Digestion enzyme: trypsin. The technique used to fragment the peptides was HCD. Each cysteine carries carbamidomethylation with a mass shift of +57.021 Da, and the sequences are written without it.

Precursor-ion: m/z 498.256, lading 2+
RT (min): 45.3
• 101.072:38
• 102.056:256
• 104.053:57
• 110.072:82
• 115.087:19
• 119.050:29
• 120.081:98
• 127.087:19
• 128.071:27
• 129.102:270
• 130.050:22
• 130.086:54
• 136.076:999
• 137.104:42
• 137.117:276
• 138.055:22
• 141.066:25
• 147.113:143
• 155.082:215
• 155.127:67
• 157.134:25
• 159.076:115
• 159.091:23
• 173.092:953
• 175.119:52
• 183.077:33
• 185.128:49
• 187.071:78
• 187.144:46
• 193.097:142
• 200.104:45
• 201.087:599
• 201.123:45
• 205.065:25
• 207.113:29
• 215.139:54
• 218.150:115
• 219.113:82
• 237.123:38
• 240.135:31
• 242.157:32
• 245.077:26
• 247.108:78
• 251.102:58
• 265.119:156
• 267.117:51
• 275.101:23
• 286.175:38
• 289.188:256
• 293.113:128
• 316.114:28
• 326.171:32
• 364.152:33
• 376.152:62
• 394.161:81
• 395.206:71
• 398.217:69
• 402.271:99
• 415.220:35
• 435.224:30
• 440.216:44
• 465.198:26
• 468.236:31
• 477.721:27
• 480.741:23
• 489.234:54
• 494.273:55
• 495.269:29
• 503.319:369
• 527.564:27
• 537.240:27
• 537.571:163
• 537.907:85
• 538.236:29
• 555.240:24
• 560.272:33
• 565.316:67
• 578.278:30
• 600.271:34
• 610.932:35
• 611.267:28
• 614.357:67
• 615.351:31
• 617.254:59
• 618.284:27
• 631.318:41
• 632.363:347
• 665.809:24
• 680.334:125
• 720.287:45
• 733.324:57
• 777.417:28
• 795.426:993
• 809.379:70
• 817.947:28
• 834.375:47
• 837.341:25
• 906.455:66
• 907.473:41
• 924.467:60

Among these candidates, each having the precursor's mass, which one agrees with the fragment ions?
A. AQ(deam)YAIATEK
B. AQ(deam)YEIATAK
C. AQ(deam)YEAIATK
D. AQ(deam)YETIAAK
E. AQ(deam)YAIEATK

(D)
Ion types: b and y; matched: 7 for A, 9 for B, 8 for C, 11 for D and 7 for E.

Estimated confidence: 99%
Assignments: {"102.056": "imm E", "129.102": "y1-18", "130.086": "y1-17", "136.076": "imm Y", "147.113": "y1", "157.134": "internal-IA-28", "173.092": "a2", "183.077": "b2-18", "185.128": "internal-IA", "187.144": "internal-TI-28", "201.087": "b2", "201.123": "y2-17", "215.139": "internal-TI", "218.150": "y2", "265.119": "internal-Q(deam)Y-28", "286.175": "internal-TIA", "289.188": "y3", "293.113": "internal-Q(deam)Y", "364.152": "b3", "376.152": "internal-YET-18", "394.161": "internal-YET", "398.217": "y7^2+", "402.271": "y4", "415.220": "internal-ETIA", "503.319": "y5", "614.357": "y6-18", "632.363": "y6", "777.417": "y7-18", "795.426": "y7", "906.455": "y8-18", "924.467": "y8"}